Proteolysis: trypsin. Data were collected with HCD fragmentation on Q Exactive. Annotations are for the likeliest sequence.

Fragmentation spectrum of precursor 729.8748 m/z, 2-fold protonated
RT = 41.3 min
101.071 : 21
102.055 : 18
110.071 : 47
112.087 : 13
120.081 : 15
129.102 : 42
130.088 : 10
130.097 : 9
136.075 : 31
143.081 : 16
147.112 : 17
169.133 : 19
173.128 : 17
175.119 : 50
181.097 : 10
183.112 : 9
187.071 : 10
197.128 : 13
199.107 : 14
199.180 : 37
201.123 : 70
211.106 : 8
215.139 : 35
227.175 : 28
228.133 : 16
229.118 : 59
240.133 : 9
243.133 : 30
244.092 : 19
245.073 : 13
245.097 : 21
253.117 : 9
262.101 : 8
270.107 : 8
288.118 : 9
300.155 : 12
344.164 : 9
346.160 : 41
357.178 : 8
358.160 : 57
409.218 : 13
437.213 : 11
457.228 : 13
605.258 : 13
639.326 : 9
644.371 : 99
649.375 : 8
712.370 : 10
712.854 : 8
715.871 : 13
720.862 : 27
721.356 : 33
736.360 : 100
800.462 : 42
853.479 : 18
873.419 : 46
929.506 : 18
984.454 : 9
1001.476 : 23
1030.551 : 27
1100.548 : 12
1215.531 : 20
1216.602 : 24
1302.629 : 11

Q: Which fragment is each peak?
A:
y1 +R: 175.119
y6: 644.371
y8 +GV: 800.462
y9 +E: 929.506
y10 +T: 1030.551
b2 +LE: 243.133
b3 +G: 300.155
a2: 215.139
prec-18^2: 720.862
prec-17^2: 721.356
internal-GET-18: 270.107
internal-GET: 288.118
internal-PSTA: 357.178
immonium E: 102.055
immonium R-17: 112.087

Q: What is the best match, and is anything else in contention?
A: LEGETEGVPSTAIR
Chance of being right: 99%